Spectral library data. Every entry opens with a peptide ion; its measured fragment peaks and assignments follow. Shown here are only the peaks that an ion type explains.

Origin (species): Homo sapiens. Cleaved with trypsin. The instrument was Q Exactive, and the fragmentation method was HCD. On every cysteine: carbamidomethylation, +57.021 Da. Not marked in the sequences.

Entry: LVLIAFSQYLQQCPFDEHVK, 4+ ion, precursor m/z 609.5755
185.133 77 internal-IA
185.167 629 a2+
199.182 356 internal-LI-CO
213.162 479 b2+
216.102 114 internal-SQ
227.179 223 internal-LI
237.136 75 internal-HV
242.153 153 internal-LQ
246.184 86 y2+
249.162 86 internal-YL-CO
257.128 95 internal-QQ
277.160 71 internal-YL
289.099 78 internal-QC
326.249 286 b3+
379.167 78 internal-SQY
383.245 103 y3+
397.288 170 internal-VLIA
436.227 151 y7++
439.328 112 b4+
510.379 109 b5+
512.290 148 y4+
516.243 104 y8++
571.268 127 y9-H2O++
571.761 110 y9-NH3++
626.268 80 internal-PFDEH
627.301 188 y5+
635.293 218 y10-H2O++
644.307 79 y10++
657.421 65 b6+
692.342 74 y11-NH3++
700.842 86 y11++
725.337 130 internal-PFDEHV
774.376 97 y6+
871.441 999 y7+
1014.429 70 y8-NH3+
1031.480 380 y8+
1142.488 197 y9-NH3+
1159.522 145 y9+
1270.560 128 y10-NH3+
1287.580 63 y10+
Estimated confidence: high, 99%

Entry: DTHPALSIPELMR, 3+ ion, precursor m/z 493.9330
102.056 269 imm E
104.054 138 imm M
110.072 532 imm H
175.121 216 y1+
323.176 770 y5++
336.135 131 b3-H2O+
354.143 311 b3+
419.246 352 y3+
522.231 153 b5+
548.291 290 y4+
555.298 113 y10-NH3++
635.304 176 b6+
645.348 999 y5+
722.351 331 b7+
Estimated confidence: high, 99%